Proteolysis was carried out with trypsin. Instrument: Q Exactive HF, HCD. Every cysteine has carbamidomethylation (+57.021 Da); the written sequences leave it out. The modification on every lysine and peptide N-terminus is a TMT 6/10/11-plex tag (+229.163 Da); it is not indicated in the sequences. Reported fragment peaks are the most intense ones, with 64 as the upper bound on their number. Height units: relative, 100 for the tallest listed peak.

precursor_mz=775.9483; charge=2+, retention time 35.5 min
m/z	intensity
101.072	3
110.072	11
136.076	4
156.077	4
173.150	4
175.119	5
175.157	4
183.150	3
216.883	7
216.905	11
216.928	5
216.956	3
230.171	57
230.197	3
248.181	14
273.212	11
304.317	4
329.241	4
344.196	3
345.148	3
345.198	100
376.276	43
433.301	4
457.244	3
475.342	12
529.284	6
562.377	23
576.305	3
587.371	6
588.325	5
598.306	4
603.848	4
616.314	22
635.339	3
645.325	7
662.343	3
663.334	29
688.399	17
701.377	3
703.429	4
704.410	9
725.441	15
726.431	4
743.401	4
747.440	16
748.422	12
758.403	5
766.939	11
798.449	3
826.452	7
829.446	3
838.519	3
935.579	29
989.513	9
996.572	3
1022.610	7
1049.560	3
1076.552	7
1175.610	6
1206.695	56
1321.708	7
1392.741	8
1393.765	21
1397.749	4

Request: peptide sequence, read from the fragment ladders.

The precursor has m/z 775.9483 and charge 2+, which gives a neutral mass of 1549.882 Da.

In the y series, reading runs from the C-terminus and begins at water plus a proton (19.018):
y1 376.276: +357.258 = K(+229.16)
y2 475.342: +99.066 = V
y3 562.377: +87.035 = S
y4 725.441: +163.064 = Y
y5 838.519: +113.078 = L/I
y6 935.579: +97.060 = P
y7 1022.610: +87.031 = S
y9 1206.695: +184.085 = maybe P + S; order not shown
Step from the final y ion to the whole peptide (MH+): 344.19 = D with the terminal +229.16

b series read N-terminus first; origin at a proton (1.007):
b1 345.198: +344.191 = D with the terminal +229.16
b3 529.284: +184.086 = maybe P + S; order not shown
b4 616.314: +87.030 = S
b6 826.452: +210.138 = maybe L/I + P; order not shown
b7 989.513: +163.061 = Y
b8 1076.552: +87.039 = S
b9 1175.610: +99.058 = V
MH+ - H2O - last b ion: 357.27 = K(+229.16)

These steps get as far as D{184.086}SPLYSVK, leaving the gaps open. Read L as L or I.

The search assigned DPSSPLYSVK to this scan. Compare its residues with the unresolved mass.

The gap of 184.086 is PS, calculated 184.085.
Its calculated mass is 1549.876 Da, and the precursor gives 1549.882.

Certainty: 99%
Labelled peaks: 136.076 = immonium Y, 230.171 = cleaved tag, 345.198 = b1+, 376.276 = y1+, 475.342 = y2+, 529.284 = b3+, 562.377 = y3+, 598.306 = b4-H2O+, 603.848 = y9++, 616.314 = b4+, 645.325 = int. PSSPLY, 725.441 = y4+, 766.939 = prec-H2O++, 826.452 = b6+, 838.519 = y5+, 935.579 = y6+, 989.513 = b7+, 1022.610 = y7+, 1076.552 = b8+, 1175.610 = b9+, 1206.695 = y9+